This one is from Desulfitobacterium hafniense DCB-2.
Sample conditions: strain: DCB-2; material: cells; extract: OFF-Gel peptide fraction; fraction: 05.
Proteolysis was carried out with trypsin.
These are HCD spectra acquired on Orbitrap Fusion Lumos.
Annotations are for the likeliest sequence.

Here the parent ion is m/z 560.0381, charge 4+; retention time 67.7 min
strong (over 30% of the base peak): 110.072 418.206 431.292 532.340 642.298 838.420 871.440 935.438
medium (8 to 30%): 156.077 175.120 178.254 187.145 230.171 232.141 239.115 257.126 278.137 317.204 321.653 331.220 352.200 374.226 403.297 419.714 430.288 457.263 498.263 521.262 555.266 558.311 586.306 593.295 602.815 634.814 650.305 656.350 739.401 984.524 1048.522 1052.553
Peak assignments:
110.072	imm. H
175.120	y1
230.171	tag ion
232.141	y2
239.115	internal-HT
278.137	y5^2
317.204	b1
321.653	y6^2
352.200	internal-IHT
374.226	b2
418.206	y4
419.714	y8^2
457.263	b3-CH4SO
521.262	b3
555.266	y5
586.306	y11-H2O^2
593.295	b9^2
634.814	b10-H2O^2
642.298	y6
650.305	b4
838.420	y8
871.440	b7-CH4SO
935.438	b7
984.524	b8-CH4SO
1048.522	b8
1052.553	y10
Proposed peptide: [TMT6plex]-SGM[Oxidation]ELGDIHTIPVSHGEGR
ID confidence: 0.99
Molecular formula: C91[13C]4H154N27[15N]O32S | Intensity explained: 70% | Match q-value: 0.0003 | Protein match: Phosphoribosylformylglycinamidine synthase (Dhaf_1471, B8FNZ8) | Taxon: Desulfitobacterium hafniense | Observed mass: 2236.123 Da | Order taken from the database: L5-D7, T10-I11, P12-V13, G16-E17